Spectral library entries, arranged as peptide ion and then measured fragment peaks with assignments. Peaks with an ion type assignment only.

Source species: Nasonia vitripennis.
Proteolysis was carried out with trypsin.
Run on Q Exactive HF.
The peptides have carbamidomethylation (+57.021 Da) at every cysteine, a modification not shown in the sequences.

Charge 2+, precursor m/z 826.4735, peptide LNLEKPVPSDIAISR
169.133	1	int(PV-28)
175.118	4	y1
197.128	2	int(PV)
200.139	3	a2
211.108	2	b2-17
215.138	1	int(LE-28)
228.134	36	b2
240.134	14	int(EK-18)
243.133	6	int(LE)
258.144	4	int(EK)
262.150	2	y2
325.224	2	int(KPV)
341.217	17	b3
357.175	5	int(NLE)
371.228	3	int(LEK)
429.737	1	y8^2+
442.264	6	a4
446.270	1	y4
453.233	4	b4-17
470.259	13	b4
559.354	10	y5
581.329	1	b5-17
583.328	1	y11-17^2+
591.843	9	y11^2+
656.365	1	y12^2+
712.906	2	y13^2+
713.412	2	y13^2+ iso1
761.412	1	y7
769.928	3	y14^2+
817.461	1	parent-18^2+
817.970	3	parent-18^2+ iso1
858.466	23	y8
957.536	4	y9
1036.572	1	y10-18
1054.586	100	y10
1182.685	10	y11
1311.724	4	y12
Confidence: 99%

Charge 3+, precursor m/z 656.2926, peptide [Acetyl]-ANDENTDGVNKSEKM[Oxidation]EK
147.113	11	y1
189.087	37	int(TD-28)
202.082	13	int(ND-28)
217.082	16	int(TD)
228.097	45	b2
230.077	53	int(ND)
245.075	10	int(DE)
276.156	11	y2
343.126	35	b3
359.119	17	int(NDE)
423.187	10	y3
551.289	17	y4
583.299	75	y10^2+
640.810	34	y11^2+
650.624	12	parent-17^3+
691.340	69	y12^2+
716.355	19	y13-64^2+
716.853	30	y13-64^2+ iso1
739.350	11	y13-18^2+
739.842	32	y13-17^2+
748.354	100	y13^2+
767.353	31	y6
780.877	17	y14-64^2+
781.384	18	y14-64^2+ iso1
803.867	40	y14-18^2+
804.366	49	y14-17^2+
812.876	77	y14^2+
861.382	18	y15-18^2+
870.391	64	y15^2+
918.890	44	y16-17^2+
927.416	18	y16^2+
1009.500	12	y8
Confidence: 99%

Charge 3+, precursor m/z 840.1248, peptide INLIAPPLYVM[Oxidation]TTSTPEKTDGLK
200.139	12	a2
211.107	9	b2-17
228.134	79	b2
286.138	14	int(STP)
313.223	3	a3
317.219	12	y3
341.219	50	b3
412.256	19	int(NLIA)
533.287	3	y5
887.488	14	y8
948.979	9	y17^2+
988.511	13	y9
997.513	100	y18^2+
1001.030	11	y19-64^2+
1024.513	7	y19-17^2+
1033.030	33	y19^2+
1057.546	4	y10-18
1075.551	8	y10
1089.554	9	y20^2+
1277.644	8	y12
1424.682	8	y13
1686.808	6	y15
1896.969	5	y17
Confidence: 99%

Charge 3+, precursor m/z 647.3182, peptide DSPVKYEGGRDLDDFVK
136.075	5	immonium Y
147.112	77	y1
175.071	50	a2
197.128	32	y3^2+
203.066	21	b2
228.169	4	y2-18
246.181	28	y2
282.108	42	b3-18
300.116	22	b3
325.222	12	int(PVK)
371.190	5	a4
393.249	40	y3
399.185	13	b4
508.276	27	y4
509.267	5	b5-18
545.274	4	b10^2+
561.278	25	y10^2+
579.964	94	y15^3+
608.974	41	y16^3+
625.807	11	y11^2+
641.311	24	parent-18^3+
673.323	30	b6-17
690.346	5	b6
698.327	17	y12-18^2+
707.334	73	y12^2+
716.833	27	b13^2+
765.341	7	b14-18^2+
765.845	13	b14-17^2+
771.379	100	y13^2+
774.349	58	b14^2+
820.914	38	y14^2+
839.369	6	b15-17^2+
847.885	17	b15^2+
848.385	23	b15^2+ iso1
869.442	48	y15^2+
897.409	5	b16^2+
1395.647	6	y12-18
Confidence: 99%

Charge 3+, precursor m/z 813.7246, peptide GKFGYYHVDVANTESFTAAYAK
169.096	13	b2-17
186.123	64	b2
200.139	55	y2-18
201.123	29	y2-17
218.150	16	y2
333.194	18	b3
534.250	40	b9^2+
624.337	18	y6
771.401	38	y7
782.376	13	b14-18^2+
853.394	30	b7
858.435	100	y8
985.452	40	b18-18^2+
987.474	46	y9
1025.483	17	y18^2+
1045.464	31	y19-17^2+
1067.497	36	b9
1088.512	41	y10
1166.545	17	b10
1202.562	16	y11
1237.582	14	b11
1273.586	16	y12
Confidence: 99%

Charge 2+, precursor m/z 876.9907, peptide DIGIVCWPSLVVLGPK
129.102	10	y1-18
130.086	2	y1-17
143.118	12	int(IG-28)
147.112	6	y1
159.092	7	immonium W
171.113	7	int(IG)
201.123	28	a2
229.118	29	b2
232.111	2	int(VC-28)
244.165	6	y2
260.106	10	int(VC)
270.180	5	int(GIV)
284.197	4	int(IGI)
286.139	75	b3
301.186	10	y3
319.121	6	int(CW-28)
347.118	6	int(CW)
371.229	23	a4
397.245	5	y4-17
399.224	32	b4
414.272	14	y4
496.311	5	y5-17
513.339	13	y5
609.395	4	int(PSLVVL)
612.407	5	y6
658.321	5	b6
812.522	3	y8
844.401	4	b7
909.576	100	y9
1095.655	36	y10
1238.649	3	y11-17
1255.687	46	y11
1354.752	38	y12
Confidence: 99%